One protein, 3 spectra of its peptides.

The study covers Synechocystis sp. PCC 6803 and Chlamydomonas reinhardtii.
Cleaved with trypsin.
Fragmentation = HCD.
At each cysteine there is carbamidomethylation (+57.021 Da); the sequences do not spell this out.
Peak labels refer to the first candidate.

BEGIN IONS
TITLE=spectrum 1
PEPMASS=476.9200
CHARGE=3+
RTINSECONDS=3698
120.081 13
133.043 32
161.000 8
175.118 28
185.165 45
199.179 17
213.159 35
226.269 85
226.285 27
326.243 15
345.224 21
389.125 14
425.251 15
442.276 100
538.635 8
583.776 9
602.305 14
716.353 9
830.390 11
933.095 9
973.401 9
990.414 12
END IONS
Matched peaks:
133.04: Imm-C(cam)
175.12: y1
185.17: a2
213.16: b2
326.24: b3
345.22: y3
389.13: int. CNN
425.25: y4-NH3
442.28: y4
602.31: y5
716.35: y6
830.39: y7
973.40: y8-NH3
990.41: y8
First choice: LVIICNNCPAVR, almost certain, 99%

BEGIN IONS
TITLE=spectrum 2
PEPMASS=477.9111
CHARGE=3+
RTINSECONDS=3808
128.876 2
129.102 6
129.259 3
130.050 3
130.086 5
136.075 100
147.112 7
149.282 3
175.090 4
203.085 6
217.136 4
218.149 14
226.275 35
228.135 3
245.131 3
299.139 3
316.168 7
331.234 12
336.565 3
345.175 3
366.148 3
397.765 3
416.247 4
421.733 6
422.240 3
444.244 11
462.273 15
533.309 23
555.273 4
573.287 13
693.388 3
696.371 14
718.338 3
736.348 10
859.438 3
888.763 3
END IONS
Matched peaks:
129.10: y1-H2O
130.09: y1-NH3
136.08: Imm-Y
147.11: y1
175.09: int. AM-CO
203.09: int. AM
217.14: int. ML-CO
218.15: y2
245.13: int. ML
316.17: int. AML
331.23: y3
345.18: b3
366.15: int. YAM
416.25: a4
444.24: b4
462.27: y4
533.31: y5
555.27: b5-H2O
573.29: b5
696.37: y6
718.34: b6-H2O
736.35: b6
859.44: y7
First choice: KSEVEYYAMLAK, almost certain, 99%

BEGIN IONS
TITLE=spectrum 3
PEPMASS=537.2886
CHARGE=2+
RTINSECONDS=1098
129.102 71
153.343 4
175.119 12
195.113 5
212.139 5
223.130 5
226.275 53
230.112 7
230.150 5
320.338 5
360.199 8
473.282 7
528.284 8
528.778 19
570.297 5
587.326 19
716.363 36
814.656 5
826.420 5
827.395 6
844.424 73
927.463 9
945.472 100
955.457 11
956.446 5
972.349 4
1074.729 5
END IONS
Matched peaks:
175.12: y1
212.14: b2-H2O
230.11: int. TQ
230.15: b2
360.20: y3
473.28: y4
528.28: prec-H2O^2
528.78: prec-NH3^2
570.30: y5-NH3
587.33: y5
716.36: y6
826.42: y7-H2O
827.40: y7-NH3
844.42: y7
927.46: y8-H2O
945.47: y8
First choice: KTQENINAR, almost certain, 99%

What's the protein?
Ribosomal protein eL8/eL30/eS12/Gadd45 domain-containing protein (CHLRE_10g420750v5, A8ICT1, Chlamydomonas reinhardtii).

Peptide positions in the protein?
KTQENINAR (10-18), LVIICNNCPAVR (46-57), KSEVEYYAMLAK (58-69).

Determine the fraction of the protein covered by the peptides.
33 of 110 amino acid residues (30%).